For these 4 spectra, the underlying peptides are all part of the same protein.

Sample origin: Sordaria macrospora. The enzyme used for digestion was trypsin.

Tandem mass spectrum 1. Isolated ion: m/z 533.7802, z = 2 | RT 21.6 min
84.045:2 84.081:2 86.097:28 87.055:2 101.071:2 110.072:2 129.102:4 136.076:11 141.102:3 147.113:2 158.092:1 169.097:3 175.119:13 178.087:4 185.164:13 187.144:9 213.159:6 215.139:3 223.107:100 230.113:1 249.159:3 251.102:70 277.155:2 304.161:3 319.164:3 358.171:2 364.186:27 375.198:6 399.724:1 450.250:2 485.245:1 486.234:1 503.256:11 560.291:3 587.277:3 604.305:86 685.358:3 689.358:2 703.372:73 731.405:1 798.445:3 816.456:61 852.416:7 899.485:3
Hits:
1. SYLVTQAER | 0.99
Fragment assignments: y1 = 175.119, y2 = 304.161, y3 = 375.198, y4 = 503.256, y5 = 604.305, y6 = 703.372, y7 = 816.456, b2 = 251.102, b3 = 364.186, y1-NH3 = 158.092, y3-NH3 = 358.171, y4-H2O = 485.245, y4-NH3 = 486.234, y5-NH3 = 587.277, y6-H2O = 685.358, y7-H2O = 798.445, y7-H2O++ = 399.724, a2 = 223.107, int. LV-CO = 185.164, int. LV = 213.159, int. TQ = 230.113, int. YL-CO = 249.159, int. YL = 277.155, immonium E-H2O = 84.045, immonium L/I = 86.097, immonium Q = 101.071, immonium Y = 136.076

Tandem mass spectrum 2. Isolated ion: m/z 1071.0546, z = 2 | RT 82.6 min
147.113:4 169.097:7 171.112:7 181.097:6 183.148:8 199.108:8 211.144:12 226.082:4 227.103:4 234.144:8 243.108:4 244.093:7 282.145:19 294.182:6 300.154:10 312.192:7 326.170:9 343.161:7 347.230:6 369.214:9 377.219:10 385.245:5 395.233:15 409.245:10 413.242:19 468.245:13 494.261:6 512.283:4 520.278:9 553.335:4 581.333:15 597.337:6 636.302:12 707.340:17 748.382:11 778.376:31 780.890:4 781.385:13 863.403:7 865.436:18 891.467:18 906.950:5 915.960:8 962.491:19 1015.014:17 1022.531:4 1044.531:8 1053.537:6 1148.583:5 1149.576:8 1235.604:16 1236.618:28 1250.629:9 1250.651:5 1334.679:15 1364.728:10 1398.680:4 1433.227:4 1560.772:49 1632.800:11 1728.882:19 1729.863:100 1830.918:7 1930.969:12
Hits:
1. IPTTPAPEVSWAIAAC(+57.02)ELSK | 0.99
Fragment assignments: y1 = 147.113, y2 = 234.144, y3 = 347.230, y5 = 636.302, y6 = 707.340, y7 = 778.376, y8 = 891.467, y9 = 962.491, y10 = 1148.583, y11 = 1235.604, y12 = 1334.679, y14 = 1560.772, y14++ = 780.890, y16 = 1728.882, y18 = 1930.969, b2 = 211.144, b3 = 312.192, b4 = 413.242, b6 = 581.333, b12 = 1250.651, y17-NH3++ = 906.950, b3-H2O = 294.182, b4-H2O = 395.233, a2 = 183.148, a4 = 385.245, a6 = 553.335, int. PA = 169.097, int. PT-CO = 171.112, int. PT-H2O = 181.097, int. PT = 199.108, int. PE = 227.103, int. PTT-H2O = 282.145, int. PTT = 300.154, int. PEV = 326.170, int. PTTPA = 468.245, int. PAPEV = 494.261

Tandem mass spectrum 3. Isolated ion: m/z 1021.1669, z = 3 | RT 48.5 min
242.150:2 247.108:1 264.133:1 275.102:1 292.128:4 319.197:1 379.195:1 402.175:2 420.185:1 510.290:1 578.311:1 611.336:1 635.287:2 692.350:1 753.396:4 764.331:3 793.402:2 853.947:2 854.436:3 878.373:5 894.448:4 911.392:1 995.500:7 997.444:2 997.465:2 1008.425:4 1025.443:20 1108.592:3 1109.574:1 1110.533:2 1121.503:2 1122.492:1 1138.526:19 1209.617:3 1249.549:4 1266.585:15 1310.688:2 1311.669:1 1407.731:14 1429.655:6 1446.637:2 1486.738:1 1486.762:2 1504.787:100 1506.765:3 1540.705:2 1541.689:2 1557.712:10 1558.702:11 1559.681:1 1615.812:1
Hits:
1. NPTGHQENFIQYQPPTTITTTNSTATAK | 0.99
Fragment assignments: y3 = 319.197, y6 = 578.311, y7 = 692.350, y8 = 793.402, y9 = 894.448, y10 = 995.500, y11 = 1108.592, y12 = 1209.617, y13 = 1310.688, y14 = 1407.731, y15 = 1504.787, b6 = 635.287, b7 = 764.331, b8 = 878.373, b9 = 1025.443, b10 = 1138.526, b11 = 1266.585, b12 = 1429.655, b13 = 1557.712, y15-H2O = 1486.762, y16-NH3 = 1615.812, b9-NH3 = 1008.425, b10-NH3 = 1121.503, b11-NH3 = 1249.549, a9 = 997.444, a10 = 1110.533, int. IQ = 242.150, int. QY-CO = 264.133, int. QY = 292.128, int. QYQ = 420.185, int. PPTTI = 510.290, int. PPTTIT = 611.336

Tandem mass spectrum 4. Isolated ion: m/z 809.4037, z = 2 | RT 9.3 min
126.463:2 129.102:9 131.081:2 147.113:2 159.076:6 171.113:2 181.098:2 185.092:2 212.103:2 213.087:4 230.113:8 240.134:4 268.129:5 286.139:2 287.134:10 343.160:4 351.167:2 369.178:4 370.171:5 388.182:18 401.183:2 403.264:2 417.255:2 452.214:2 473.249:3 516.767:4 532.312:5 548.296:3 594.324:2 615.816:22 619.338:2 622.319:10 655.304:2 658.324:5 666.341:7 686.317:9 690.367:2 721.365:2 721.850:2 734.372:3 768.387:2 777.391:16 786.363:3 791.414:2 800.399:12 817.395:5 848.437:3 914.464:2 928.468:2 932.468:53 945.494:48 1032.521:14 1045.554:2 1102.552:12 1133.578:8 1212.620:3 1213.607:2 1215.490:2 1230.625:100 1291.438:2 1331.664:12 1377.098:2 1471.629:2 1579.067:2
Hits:
1. SAQTPTSPGTAAMNRK | 0.99
Fragment assignments: y1 = 147.113, y3 = 417.255, y4 = 548.296, y5 = 619.338, y6 = 690.367, y7 = 791.414, y8 = 848.437, y9 = 945.494, y9++ = 473.249, y10 = 1032.521, y10++ = 516.767, y11 = 1133.578, y12 = 1230.625, y12++ = 615.816, y13 = 1331.664, y13++ = 666.341, b2 = 159.076, b3 = 287.134, b4 = 388.182, y1-H2O = 129.102, y9-NH3 = 928.468, y12-H2O = 1212.620, y12-NH3 = 1213.607, y14-H2O++ = 721.365, y14-NH3++ = 721.850, b4-H2O = 370.171, b7-H2O = 655.304, a2 = 131.081, prec-H2O++ = 800.399, int. SP = 185.092, int. QT-H2O = 212.103, int. QT = 230.113, int. PTS-H2O = 268.129, int. PTS = 286.139, int. TSPG = 343.160

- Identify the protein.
  Histone deacetylase domain-containing protein (SMACR_07369, A0A8S8ZS87).

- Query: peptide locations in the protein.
  SYLVTQAER (565-573), IPTTPAPEVSWAIAACELSK (750-769), NPTGHQENFIQYQPPTTITTTNSTATAK (1146-1173), SAQTPTSPGTAAMNRK (1174-1189).

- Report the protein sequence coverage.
  The protein has 1250 residues and they cover 73 of them (6%).